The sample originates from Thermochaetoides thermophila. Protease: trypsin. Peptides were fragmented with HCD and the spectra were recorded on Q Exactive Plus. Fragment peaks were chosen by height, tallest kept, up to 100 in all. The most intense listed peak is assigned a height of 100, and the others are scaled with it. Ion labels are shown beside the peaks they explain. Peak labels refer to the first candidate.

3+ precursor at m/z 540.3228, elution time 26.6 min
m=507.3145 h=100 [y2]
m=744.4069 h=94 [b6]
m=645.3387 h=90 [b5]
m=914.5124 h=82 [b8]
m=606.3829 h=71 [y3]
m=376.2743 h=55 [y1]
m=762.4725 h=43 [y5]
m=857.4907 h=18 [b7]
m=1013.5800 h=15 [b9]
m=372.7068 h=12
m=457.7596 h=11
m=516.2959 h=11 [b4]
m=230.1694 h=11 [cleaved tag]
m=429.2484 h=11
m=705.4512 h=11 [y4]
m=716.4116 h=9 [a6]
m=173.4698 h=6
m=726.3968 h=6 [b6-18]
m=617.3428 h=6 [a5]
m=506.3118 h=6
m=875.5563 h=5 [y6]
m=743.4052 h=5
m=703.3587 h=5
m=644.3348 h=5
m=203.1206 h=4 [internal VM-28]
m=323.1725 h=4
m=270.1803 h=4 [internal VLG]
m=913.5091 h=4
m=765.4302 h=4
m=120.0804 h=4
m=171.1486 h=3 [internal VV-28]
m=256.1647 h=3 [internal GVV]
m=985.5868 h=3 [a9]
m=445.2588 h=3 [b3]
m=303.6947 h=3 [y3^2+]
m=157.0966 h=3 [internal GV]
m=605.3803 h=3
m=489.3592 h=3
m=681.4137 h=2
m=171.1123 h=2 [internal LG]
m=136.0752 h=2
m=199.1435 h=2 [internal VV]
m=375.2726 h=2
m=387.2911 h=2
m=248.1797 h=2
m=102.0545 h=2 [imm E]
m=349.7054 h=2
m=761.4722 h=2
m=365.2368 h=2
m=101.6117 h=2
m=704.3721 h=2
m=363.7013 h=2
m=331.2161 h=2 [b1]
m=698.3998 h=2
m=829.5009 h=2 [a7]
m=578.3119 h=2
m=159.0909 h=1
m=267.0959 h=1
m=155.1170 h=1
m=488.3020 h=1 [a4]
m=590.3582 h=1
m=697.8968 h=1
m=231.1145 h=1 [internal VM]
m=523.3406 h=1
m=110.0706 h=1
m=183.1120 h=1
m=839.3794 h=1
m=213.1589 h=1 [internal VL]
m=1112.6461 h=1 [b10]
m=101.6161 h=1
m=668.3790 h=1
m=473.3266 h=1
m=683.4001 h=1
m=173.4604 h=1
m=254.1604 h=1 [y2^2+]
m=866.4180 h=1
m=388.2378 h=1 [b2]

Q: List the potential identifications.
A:
* [TMT6plex]-TGGAEVLGVVMK[TMT6plex]	99%